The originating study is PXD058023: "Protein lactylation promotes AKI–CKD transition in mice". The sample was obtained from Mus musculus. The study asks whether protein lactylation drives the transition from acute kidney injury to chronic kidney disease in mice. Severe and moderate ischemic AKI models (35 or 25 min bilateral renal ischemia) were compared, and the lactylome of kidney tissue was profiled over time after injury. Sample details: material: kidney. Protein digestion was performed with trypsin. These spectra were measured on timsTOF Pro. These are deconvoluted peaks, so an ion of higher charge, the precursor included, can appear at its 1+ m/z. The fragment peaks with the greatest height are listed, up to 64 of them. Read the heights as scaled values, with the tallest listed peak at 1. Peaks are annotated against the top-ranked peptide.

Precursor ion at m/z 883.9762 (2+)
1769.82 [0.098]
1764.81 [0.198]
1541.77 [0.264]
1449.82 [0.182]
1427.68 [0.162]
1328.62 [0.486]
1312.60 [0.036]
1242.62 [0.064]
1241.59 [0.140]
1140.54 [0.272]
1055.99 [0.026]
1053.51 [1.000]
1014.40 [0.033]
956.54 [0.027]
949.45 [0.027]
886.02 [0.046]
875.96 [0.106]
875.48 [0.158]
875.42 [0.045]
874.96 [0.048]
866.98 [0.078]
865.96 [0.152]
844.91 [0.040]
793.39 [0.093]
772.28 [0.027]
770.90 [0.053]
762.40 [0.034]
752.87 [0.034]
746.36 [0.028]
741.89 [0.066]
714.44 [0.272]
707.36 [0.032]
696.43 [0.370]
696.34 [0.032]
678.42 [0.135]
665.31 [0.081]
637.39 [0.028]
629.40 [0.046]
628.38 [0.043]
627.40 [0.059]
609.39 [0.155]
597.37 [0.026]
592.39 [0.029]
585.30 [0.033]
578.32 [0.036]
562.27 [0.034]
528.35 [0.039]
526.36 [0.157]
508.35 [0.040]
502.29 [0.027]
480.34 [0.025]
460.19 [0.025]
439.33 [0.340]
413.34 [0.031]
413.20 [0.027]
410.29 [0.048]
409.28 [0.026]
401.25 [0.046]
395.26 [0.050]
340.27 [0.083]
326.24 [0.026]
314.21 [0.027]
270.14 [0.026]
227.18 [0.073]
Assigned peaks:
793.39,y6
1053.51,y8 +PY
1140.54,y9 +S
1241.59,y10 +T
1328.62,y11 +S
1427.68,y12 +V
770.90,y13(2+) +I
227.18,b2 +LL
340.27,b3 +I
439.33,b4 +V
526.36,b5 +S
627.40,b6 +T
714.44,b7 +S
562.27,y9-NH3(2+)
508.35,b5-H2O
609.39,b6-H2O
696.43,b7-H2O
956.54,b9-H2O
874.96,precursor-H2O(2+)
875.48,precursor-NH3(2+)
326.24,internal LIV
Putative peptide: LLIVSTSPYSEK[hydroxyisobutyryl]DTK
Match probability: 55%
Next best: LLIVSTSPYSEKDTK[hydroxyisobutyryl] [30%]
The fragments leave the site open.
Source protein: RuvB-like 2 (Ruvbl2, Q9WTM5) | Position in protein: 354-368 | Organism: Mus musculus